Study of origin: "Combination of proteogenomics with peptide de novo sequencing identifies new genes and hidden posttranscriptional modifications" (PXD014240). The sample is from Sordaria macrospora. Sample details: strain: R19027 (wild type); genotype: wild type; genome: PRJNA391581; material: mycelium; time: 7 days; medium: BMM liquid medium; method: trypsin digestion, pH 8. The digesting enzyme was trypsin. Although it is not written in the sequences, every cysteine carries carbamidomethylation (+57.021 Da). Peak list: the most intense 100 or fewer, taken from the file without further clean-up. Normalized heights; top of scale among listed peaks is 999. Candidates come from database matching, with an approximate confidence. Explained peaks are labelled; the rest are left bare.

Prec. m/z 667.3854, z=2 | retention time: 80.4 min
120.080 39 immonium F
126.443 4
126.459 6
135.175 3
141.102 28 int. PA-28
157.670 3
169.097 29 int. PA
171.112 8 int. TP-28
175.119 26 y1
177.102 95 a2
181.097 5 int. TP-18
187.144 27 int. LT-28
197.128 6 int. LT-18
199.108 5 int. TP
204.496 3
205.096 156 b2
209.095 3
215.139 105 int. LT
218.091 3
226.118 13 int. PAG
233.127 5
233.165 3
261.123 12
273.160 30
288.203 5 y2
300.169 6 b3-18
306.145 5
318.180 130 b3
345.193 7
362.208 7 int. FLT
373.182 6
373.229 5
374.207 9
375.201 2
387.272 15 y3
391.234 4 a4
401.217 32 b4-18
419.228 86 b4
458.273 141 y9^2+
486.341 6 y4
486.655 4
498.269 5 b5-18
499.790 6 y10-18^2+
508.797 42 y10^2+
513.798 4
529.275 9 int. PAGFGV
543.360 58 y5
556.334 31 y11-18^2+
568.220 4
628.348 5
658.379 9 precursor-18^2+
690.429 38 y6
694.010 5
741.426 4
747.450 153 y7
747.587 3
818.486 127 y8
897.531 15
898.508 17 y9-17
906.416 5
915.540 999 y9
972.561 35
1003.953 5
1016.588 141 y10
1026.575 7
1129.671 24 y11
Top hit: GFLTPAGFGVVLR
Conf.: 99%
Monoisotopic mass: 1332.7554 Da
Matched intensity: 93%
Bonds covered: 11 of 12
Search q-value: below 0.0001
Source protein: EDE1 protein (SMACR_08160, A0A8S8ZCT8)
Residues: 70-82
Observed mass: 1332.756 Da